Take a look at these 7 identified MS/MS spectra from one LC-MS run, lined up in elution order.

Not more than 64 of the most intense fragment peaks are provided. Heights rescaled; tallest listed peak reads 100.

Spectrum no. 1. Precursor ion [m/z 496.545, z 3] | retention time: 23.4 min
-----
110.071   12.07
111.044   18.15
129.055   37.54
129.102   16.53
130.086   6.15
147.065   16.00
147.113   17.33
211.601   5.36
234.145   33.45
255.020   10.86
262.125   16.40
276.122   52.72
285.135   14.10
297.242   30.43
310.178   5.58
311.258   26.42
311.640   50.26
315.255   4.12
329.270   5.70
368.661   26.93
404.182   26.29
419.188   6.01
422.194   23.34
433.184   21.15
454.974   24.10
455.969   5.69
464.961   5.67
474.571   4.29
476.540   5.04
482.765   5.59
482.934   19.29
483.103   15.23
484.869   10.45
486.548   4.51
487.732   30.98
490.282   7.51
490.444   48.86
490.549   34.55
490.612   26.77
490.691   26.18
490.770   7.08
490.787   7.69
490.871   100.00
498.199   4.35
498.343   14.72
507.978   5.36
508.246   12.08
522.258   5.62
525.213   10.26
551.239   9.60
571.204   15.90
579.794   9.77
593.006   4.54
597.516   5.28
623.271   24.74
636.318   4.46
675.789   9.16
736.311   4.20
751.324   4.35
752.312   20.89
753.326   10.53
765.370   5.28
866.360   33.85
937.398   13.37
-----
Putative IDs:
1) HFHEAN(+0.98)EDC(+57.02)ISK: 99%
Mods: deamidation on N6 and carbamidomethylation on C9; Elemental formula: C62H90N18O23S; Intensity explained: 41%; Species: Homo sapiens
Peak labels: 147.113 -> y1; 234.145 -> y2; 751.324 -> y6; 937.398 -> y8; 675.789 -> y11^2+; 285.135 -> b2; 422.194 -> b3; 211.601 -> b3^2+; 551.239 -> b4; 276.122 -> b4^2+; 311.640 -> b5^2+; 571.204 -> b9^2+; 129.102 -> y1-H2O; 130.086 -> y1-NH3; 525.213 -> y9-NH3^2+; 404.182 -> b3-H2O; 490.549 -> precursor-H2O^3+; 490.871 -> precursor-NH3^3+; 110.071 -> immonium H

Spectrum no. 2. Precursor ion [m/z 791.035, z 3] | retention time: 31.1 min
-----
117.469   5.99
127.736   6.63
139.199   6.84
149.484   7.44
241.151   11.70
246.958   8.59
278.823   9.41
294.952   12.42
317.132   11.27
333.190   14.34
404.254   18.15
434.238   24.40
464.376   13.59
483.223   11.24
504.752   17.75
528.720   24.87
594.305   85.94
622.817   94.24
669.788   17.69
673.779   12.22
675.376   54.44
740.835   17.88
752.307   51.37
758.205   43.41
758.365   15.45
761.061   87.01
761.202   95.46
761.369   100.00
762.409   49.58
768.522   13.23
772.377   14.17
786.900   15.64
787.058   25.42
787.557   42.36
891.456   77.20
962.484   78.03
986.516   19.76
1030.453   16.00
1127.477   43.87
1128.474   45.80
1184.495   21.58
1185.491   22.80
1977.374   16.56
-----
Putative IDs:
1) AGAEGGAGGADGQGAGPGAAESGALTASR: 90%
Mods: none; Elemental formula: C93H151N33O40; Intensity explained: 44%; Species: Homo sapiens
Peak labels: 333.190 -> y3; 434.238 -> y4; 675.376 -> y7; 762.409 -> y8; 891.456 -> y9; 962.484 -> y10; 594.305 -> y13^2+; 622.817 -> y14^2+; 1127.477 -> b15; 1184.495 -> b16; 1128.474 -> b15 M+1; 1185.491 -> b16 M+1

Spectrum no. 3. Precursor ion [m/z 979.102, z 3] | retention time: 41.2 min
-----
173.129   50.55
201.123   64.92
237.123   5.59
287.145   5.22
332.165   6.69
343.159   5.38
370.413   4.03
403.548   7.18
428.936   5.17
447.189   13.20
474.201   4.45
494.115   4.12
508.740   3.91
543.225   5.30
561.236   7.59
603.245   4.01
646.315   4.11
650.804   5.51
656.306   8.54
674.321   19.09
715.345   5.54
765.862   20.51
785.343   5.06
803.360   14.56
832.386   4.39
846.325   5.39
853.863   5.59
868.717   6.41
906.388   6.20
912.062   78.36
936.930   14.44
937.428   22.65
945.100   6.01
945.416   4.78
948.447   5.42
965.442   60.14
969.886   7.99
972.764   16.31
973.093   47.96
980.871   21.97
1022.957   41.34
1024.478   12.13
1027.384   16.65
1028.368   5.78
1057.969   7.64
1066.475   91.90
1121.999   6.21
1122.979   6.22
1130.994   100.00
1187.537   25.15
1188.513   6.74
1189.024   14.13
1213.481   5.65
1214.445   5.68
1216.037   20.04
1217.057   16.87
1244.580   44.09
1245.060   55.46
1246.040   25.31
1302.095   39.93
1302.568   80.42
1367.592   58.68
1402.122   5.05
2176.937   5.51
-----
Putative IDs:
1) TVMDGGLESDGPNMTENGLEDESRPQR as its M+1 isotope: 90%
Mods: none; Elemental formula: C116H188N36O49S2; Intensity explained: 63%; Species: Homo sapiens
Peak labels: 508.740 -> y8^2+; 715.345 -> y12^2+; 765.862 -> y13^2+; 936.930 -> y16^2+; 965.442 -> y17^2+; 1022.957 -> y18^2+; 1066.475 -> y19^2+; 1130.994 -> y20^2+; 1187.537 -> y21^2+; 1216.037 -> y22^2+; 1367.592 -> y25^2+; 912.062 -> y25^3+; 201.123 -> b2; 332.165 -> b3; 447.189 -> b4; 561.236 -> b6; 674.321 -> b7; 803.360 -> b8; 1121.999 -> y20-H2O^2+; 543.225 -> b6-H2O; 656.306 -> b7-H2O; 173.129 -> a2; 972.764 -> precursor-H2O^3+; 973.093 -> precursor-NH3^3+; 343.159 -> internal-DGGL; 937.428 -> y16^2+ M+1

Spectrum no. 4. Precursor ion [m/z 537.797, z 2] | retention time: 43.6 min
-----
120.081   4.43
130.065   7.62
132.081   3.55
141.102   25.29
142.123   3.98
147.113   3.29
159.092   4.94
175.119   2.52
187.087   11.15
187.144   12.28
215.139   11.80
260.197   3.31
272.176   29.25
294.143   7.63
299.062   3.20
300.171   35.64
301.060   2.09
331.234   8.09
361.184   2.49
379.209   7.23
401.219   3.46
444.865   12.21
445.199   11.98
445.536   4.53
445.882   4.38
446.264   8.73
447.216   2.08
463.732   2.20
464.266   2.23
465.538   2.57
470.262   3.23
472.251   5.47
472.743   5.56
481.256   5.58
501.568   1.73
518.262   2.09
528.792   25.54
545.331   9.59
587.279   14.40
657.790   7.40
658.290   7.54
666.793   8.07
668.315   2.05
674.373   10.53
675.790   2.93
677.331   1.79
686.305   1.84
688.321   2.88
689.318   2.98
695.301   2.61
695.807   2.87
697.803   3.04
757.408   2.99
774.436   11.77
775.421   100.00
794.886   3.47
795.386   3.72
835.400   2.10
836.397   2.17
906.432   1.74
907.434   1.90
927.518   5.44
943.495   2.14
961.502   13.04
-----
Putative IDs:
1) LWTEVN(+0.98)ALK: 99%
Mods: deamidation on N6; Elemental formula: C50H79N11O15; Intensity explained: 54%; Species: Homo sapiens
Peak labels: 147.113 -> y1; 260.197 -> y2; 331.234 -> y3; 446.264 -> y4; 545.331 -> y5; 674.373 -> y6; 775.421 -> y7; 961.502 -> y8; 481.256 -> y8^2+; 300.171 -> b2; 401.219 -> b3; 757.408 -> y7-H2O; 379.209 -> y7-H2O^2+; 943.495 -> y8-H2O; 472.251 -> y8-H2O^2+; 472.743 -> y8-NH3^2+; 272.176 -> a2; 528.792 -> precursor-H2O^2+; 159.092 -> immonium W

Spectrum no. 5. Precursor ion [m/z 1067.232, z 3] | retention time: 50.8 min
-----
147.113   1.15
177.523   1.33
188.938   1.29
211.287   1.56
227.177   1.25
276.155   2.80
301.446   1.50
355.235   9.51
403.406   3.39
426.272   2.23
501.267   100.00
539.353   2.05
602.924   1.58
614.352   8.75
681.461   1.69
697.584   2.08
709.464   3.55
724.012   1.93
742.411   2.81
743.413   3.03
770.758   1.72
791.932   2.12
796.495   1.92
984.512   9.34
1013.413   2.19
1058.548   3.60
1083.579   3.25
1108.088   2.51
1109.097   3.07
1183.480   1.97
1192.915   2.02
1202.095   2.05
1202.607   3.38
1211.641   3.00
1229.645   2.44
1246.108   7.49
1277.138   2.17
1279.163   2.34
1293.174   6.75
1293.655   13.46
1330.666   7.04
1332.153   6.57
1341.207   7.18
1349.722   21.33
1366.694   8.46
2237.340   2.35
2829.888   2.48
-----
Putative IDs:
1) LLQIAGISPHGNALGASMQQQVNQQIPQEK as its M+1 isotope: 90%
Mods: none; Elemental formula: C137H228N42O44S; Intensity explained: 74%; Species: Homo sapiens
Peak labels: 147.113 -> y1; 276.155 -> y2; 501.267 -> y4; 614.352 -> y5; 742.411 -> y6; 984.512 -> y8; 1083.579 -> y9; 1211.641 -> y10; 1202.095 -> y22^2+; 1330.666 -> y25^2+; 227.177 -> b2; 355.235 -> b3; 539.353 -> b5; 709.464 -> b7; 796.495 -> b8; 1058.548 -> b21^2+; 1108.088 -> b22^2+; 1293.174 -> b25^2+; 1349.722 -> b26^2+; 791.932 -> b17-H2O^2+; 1341.207 -> b26-NH3^2+; 426.272 -> internal-LQIA; 743.413 -> y6 M+1; 1202.607 -> y22^2+ M+1

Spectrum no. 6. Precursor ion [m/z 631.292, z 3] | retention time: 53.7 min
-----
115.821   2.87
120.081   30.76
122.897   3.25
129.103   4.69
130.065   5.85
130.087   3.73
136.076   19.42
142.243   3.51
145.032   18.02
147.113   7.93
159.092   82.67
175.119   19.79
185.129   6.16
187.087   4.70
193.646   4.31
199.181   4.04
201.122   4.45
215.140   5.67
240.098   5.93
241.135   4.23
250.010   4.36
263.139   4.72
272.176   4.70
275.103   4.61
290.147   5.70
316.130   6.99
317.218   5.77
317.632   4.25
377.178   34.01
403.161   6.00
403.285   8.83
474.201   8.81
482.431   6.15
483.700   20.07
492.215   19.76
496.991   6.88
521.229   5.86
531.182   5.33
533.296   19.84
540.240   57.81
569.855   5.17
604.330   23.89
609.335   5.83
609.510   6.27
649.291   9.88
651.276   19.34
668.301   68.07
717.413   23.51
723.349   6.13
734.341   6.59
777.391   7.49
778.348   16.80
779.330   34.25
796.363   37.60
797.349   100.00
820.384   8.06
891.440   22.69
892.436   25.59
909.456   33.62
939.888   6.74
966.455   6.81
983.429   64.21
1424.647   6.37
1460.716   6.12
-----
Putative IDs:
1) QYQATGFLWEQYSDR: 99%
Mods: none; Elemental formula: C86H118N22O27; Intensity explained: 72%; Species: Homo sapiens
Peak labels: 175.119 -> y1; 290.147 -> y2; 377.178 -> y3; 540.240 -> y4; 668.301 -> y5; 797.349 -> y6; 983.429 -> y7; 492.215 -> y7^2+; 649.291 -> b6; 796.363 -> b7; 909.456 -> b8; 651.276 -> y5-NH3; 483.700 -> y7-NH3^2+; 275.103 -> b2-NH3; 403.161 -> b3-NH3; 474.201 -> b4-NH3; 778.348 -> b7-H2O; 779.330 -> b7-NH3; 891.440 -> b8-H2O; 892.436 -> b8-NH3; 316.130 -> internal-WE; 120.081 -> immonium F; 136.076 -> immonium Y; 159.092 -> immonium W

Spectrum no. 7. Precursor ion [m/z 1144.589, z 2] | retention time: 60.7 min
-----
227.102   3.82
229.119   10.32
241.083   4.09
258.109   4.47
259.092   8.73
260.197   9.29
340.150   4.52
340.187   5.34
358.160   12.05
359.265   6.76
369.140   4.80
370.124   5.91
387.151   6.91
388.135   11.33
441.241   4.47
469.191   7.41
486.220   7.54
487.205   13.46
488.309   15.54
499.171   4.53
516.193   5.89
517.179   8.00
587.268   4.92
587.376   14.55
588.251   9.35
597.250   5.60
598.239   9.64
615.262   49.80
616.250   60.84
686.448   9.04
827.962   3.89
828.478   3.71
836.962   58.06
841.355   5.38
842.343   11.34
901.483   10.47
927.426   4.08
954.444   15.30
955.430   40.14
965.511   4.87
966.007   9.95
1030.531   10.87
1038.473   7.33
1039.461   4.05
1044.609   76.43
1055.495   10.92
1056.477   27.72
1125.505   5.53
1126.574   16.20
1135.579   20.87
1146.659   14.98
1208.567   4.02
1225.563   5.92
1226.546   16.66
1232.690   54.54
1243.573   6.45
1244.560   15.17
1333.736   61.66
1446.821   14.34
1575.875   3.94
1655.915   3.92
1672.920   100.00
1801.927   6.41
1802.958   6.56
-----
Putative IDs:
1) VEEQEPELTSTPNFVVEVIK as its M+1 isotope: 90%
Mods: none; Elemental formula: C102H163N23O36; Intensity explained: 70%; Species: Homo sapiens
Peak labels: 260.197 -> y2; 359.265 -> y3; 488.309 -> y4; 587.376 -> y5; 686.448 -> y6; 1044.609 -> y9; 1232.690 -> y11; 1333.736 -> y12; 1446.821 -> y13; 1575.875 -> y14; 1672.920 -> y15; 836.962 -> y15^2+; 901.483 -> y16^2+; 965.511 -> y17^2+; 229.119 -> b2; 358.160 -> b3; 486.220 -> b4; 615.262 -> b5; 841.355 -> b7; 954.444 -> b8; 1055.495 -> b9; 1243.573 -> b11; 827.962 -> y15-H2O^2+; 340.150 -> b3-H2O; 469.191 -> b4-NH3; 597.250 -> b5-H2O; 598.239 -> b5-NH3; 1125.505 -> b10-NH3; 1225.563 -> b11-H2O; 1226.546 -> b11-NH3; 587.268 -> a5; 1135.579 -> precursor-NH3^2+; 227.102 -> internal-EP; 241.083 -> internal-EE-H2O; 258.109 -> internal-EQ; 259.092 -> internal-EE; 340.187 -> internal-PEL; 369.140 -> internal-EEQ-H2O; 387.151 -> internal-EEQ; 516.193 -> internal-EEQE; 966.007 -> y17^2+ M+1

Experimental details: Sample species: Homo sapiens. Enzymatic digestion was performed using trypsin. Fragment ions were generated by HCD.